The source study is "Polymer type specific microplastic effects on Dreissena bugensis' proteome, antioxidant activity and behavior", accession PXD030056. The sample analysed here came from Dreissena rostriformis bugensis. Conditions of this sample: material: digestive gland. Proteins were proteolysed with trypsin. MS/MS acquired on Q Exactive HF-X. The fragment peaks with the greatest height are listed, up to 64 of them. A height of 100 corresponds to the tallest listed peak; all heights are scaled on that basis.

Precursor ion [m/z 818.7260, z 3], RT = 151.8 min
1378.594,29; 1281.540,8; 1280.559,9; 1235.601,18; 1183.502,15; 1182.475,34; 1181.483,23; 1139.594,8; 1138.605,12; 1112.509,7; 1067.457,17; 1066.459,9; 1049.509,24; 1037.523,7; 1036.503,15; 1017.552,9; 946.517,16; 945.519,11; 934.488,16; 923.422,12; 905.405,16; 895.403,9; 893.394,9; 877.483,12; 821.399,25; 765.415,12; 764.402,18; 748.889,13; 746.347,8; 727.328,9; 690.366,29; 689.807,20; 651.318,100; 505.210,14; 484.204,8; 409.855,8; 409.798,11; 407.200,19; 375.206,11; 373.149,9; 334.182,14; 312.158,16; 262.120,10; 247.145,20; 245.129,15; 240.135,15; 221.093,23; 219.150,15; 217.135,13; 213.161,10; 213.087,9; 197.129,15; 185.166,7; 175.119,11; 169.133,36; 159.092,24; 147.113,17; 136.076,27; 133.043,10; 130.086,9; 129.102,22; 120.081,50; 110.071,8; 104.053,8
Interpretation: YGIPVHTDC[Carbamidomethyl]C[Carbamidomethyl]LGGFLIPFMEK
Confidence: 0.90
Modified residues: carbamidomethylation on C9 and carbamidomethylation on C10 | Molecular formula: C112H168N26O30S3 | Mass error: -0.8 ppm | Explained intensity: 36% | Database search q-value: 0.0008 | Observed mass: 2453.156 Da
Interpreted peaks:
104.05,imm M
110.07,imm H
120.08,imm F
129.10,y1-H2O
130.09,y1-NH3
133.04,imm C(cam)
136.08,imm Y
147.11,y1
221.09,b2
262.12,GGF internal
334.18,b3
375.21,LGGF internal
407.20,y3
505.21,PFME internal
651.32,y5
764.40,y6
877.48,y7
1138.61,y10